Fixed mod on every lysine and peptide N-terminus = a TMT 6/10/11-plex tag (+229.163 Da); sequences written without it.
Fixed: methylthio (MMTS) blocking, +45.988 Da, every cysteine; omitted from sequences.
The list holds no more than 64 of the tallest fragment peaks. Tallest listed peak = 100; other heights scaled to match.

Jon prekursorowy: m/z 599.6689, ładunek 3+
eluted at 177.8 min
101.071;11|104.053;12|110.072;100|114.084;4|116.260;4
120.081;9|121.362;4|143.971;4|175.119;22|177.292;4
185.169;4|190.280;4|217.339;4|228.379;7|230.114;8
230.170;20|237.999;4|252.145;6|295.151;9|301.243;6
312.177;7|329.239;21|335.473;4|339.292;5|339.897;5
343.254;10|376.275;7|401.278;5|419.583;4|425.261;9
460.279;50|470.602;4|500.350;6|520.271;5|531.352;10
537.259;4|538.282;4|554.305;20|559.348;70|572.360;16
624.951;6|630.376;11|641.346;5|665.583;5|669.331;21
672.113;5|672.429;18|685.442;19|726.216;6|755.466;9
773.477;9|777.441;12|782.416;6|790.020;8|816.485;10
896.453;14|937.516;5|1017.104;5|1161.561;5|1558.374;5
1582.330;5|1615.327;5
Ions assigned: 175.119 is y1, 312.177 is y2, 425.261 is y3, 554.305 is y4, 669.331 is y5, 782.416 is y6, 896.453 is y7, 329.239 is b1, 460.279 is b2, 559.348 is b3, 672.429 is b4, 773.477 is b5, 295.151 is y2-NH3, 755.466 is b5-H2O, 301.243 is a1, 531.352 is a3, 230.114 is int. TQ, 101.071 is immonium Q, 104.053 is immonium M, 110.072 is immonium H, 230.170 is tag ion
Rank 1: VMVITQNIDELHR, 99%
Modifications: only the fixed ones | Precursor error: +1.7 ppm | Cleavages seen: 12 of 12 | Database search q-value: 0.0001 | Protein's organism: Oryctolagus cuniculus | Measured neutral mass: 1795.985 Da | Stretches of unproven order: none

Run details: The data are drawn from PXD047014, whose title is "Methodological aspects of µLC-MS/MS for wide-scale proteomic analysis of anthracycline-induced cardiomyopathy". The analysed material came from Oryctolagus cuniculus. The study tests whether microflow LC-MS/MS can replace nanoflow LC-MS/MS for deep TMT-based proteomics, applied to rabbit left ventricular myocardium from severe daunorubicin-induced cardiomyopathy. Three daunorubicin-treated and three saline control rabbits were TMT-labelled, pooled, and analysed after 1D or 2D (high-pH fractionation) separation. Protease: trypsin. Instrument: Q Exactive; fragmentation: HCD.